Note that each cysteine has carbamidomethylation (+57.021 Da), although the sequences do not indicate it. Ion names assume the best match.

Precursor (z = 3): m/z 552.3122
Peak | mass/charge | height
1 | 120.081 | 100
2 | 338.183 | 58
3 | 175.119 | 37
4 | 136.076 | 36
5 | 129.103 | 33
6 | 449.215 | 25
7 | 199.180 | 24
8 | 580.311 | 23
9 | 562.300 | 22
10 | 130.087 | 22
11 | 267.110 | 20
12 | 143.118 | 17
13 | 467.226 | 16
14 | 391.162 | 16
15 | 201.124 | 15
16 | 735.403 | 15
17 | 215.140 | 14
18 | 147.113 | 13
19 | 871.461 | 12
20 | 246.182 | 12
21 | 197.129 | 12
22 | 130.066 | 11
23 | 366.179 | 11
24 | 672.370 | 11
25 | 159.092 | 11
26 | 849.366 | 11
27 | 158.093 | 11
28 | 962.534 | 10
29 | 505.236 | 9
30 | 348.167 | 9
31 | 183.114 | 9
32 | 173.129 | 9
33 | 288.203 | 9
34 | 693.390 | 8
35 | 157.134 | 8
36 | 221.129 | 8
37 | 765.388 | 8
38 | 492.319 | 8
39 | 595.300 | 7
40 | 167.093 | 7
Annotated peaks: 147.113 -> y1 | 246.182 -> y2 | 173.129 -> y3^2 | 492.319 -> y4 | 735.403 -> y6 | 962.534 -> y9 | 267.110 -> b2 | 366.179 -> b3 | 467.226 -> b4 | 580.311 -> b5 | 693.390 -> b6 | 129.103 -> y1-18 | 130.087 -> y1-17 | 348.167 -> b3-18 | 449.215 -> b4-18 | 562.300 -> b5-18 | 338.183 -> a3 | 183.114 -> int. VT-18 | 197.129 -> int. TI-18 | 201.124 -> int. VT | 215.140 -> int. TI | 391.162 -> int. NEF | 120.081 -> Imm-F
Candidate: HEVTILGGLNEFVVK - 0.99
Mods: none
Chemical formula: C76H123N19O22
Calculated monoisotopic mass: 1653.9090 Da
Cleavages seen: 10 of 14
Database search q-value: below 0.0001
Protein: Ubiquitin-conjugating enzyme E2 H (UBE2H, P62256)
Position in protein: 23-37
Precursor neutral mass: 1653.915 Da

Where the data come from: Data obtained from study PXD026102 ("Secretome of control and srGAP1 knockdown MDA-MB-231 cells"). Species of origin: Homo sapiens. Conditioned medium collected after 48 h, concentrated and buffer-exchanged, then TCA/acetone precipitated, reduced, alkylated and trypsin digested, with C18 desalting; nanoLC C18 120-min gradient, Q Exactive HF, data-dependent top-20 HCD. The sample was digested using trypsin. Run on Q Exactive HF.